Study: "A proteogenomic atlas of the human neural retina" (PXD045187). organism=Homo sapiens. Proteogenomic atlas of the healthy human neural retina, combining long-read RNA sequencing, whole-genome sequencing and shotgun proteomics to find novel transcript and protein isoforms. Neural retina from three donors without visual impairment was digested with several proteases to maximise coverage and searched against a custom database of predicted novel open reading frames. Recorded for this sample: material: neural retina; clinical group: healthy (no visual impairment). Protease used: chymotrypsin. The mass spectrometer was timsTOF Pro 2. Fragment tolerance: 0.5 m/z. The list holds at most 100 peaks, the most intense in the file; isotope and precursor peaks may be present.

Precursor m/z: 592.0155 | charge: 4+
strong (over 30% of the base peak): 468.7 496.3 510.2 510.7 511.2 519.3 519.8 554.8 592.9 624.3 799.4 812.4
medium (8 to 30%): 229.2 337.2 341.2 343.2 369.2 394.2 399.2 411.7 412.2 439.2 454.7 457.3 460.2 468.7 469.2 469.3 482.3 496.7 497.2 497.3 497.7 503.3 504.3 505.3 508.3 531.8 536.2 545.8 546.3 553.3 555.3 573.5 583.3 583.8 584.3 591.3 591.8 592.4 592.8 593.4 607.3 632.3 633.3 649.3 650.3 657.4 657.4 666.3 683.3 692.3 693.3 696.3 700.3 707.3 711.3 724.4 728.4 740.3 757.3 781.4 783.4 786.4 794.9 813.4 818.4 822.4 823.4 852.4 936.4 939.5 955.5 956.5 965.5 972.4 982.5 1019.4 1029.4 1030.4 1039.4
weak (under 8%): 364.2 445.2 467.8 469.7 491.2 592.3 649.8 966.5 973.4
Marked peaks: 229.2: y2 +PL | 343.2: y3 +N | 724.4: y6 +PHF | 781.4: y7 +G | 852.4: y8 +A | 939.5: y9 +S | 503.3: b4 | 822.4: b7 +FGD | 936.4: b8 +N | 468.7: b8^2+ | 519.3: b9^2+ +T | 554.8: b10^2+ +A | 583.3: b11^2+ +G | 757.3: b14^2+ +C(+57.02)TS | 632.3: b5-H2O | 1019.4: b9-H2O | 812.4: b16-H2O^2+
Possible peptides:
1. HVHEFGDNTAGC(+57.02)TSAGPHFNPL, 99%
PTMs: carbamidomethylation on C12
Elemental formula: C102H145N31O33S
Monoisotopic mass: 2364.0342 Da
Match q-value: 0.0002
Protein match: Superoxide dismutase [Cu-Zn] (SOD1, P00441)
Observed mass: 2364.033 Da
Order not shown by the fragments: H1-E4, F5-D7, C12-T13, P17-F19, P21-L22